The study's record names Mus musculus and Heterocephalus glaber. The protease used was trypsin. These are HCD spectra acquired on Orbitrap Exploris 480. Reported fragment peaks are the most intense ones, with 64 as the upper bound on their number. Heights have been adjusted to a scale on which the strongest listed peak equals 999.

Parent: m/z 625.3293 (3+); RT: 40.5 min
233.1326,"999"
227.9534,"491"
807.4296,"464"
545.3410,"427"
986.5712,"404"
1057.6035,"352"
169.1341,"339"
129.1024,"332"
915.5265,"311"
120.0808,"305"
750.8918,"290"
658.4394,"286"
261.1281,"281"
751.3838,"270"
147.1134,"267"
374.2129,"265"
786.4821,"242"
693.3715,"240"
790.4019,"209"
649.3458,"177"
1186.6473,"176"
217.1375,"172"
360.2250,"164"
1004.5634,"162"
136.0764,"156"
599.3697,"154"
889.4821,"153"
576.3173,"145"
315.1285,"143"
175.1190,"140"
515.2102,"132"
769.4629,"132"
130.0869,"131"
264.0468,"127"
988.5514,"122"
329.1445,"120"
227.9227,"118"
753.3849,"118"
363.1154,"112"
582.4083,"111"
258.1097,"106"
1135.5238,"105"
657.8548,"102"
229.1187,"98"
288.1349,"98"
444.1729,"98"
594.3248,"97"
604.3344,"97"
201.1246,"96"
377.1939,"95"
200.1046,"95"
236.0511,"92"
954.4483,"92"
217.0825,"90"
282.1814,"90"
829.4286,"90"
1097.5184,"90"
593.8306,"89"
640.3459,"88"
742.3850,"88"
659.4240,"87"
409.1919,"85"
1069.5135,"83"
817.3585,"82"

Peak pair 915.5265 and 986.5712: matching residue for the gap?
Gap 71.0447: alanine (A), residue mass 71.0371.

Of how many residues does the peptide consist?
Length: 17 residues.

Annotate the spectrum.
| m/z | ion |
|---|---|
| 147.1134 | y_1 +K |
| 360.2250 | y_3 +NV |
| 545.3410 | y_5 +GK |
| 786.4821 | y_7 +QL |
| 915.5265 | y_8 +E |
| 986.5712 | y_9 +A |
| 1057.6035 | y_10 +A |
| 1186.6473 | y_11 +E |
| 593.8306 | y_11^2+ |
| 657.8548 | y_12^2+ +Q |
| 693.3715 | y_13^2+ +A |
| 750.8918 | y_14^2+ +D |
| 807.4296 | y_15^2+ +I |
| 576.3173 | y_16^3+ +L |
| 261.1281 | b_2 +M[+15.9949]L |
| 374.2129 | b_3 +I |
| 129.1024 | y_1-H2O |
| 130.0869 | y_1-NH3 |
| 769.4629 | y_7-NH3 |
| 649.3458 | y_12-NH3^2+ |
| 742.3850 | y_14-NH3^2+ |
| 753.3849 | b_7-CH4SO |
| 233.1326 | a_2 |
| 200.1046 | internal AQ |
| 201.1246 | internal ID-CO |
| 229.1187 | internal ID |
| 258.1097 | internal QE |
| 315.1285 | internal DAQ |
| 329.1445 | internal AQE |
| 444.1729 | internal DAQE |

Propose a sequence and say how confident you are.
- M[+15.9949]LIDAQEAAEQLGKNVK 99%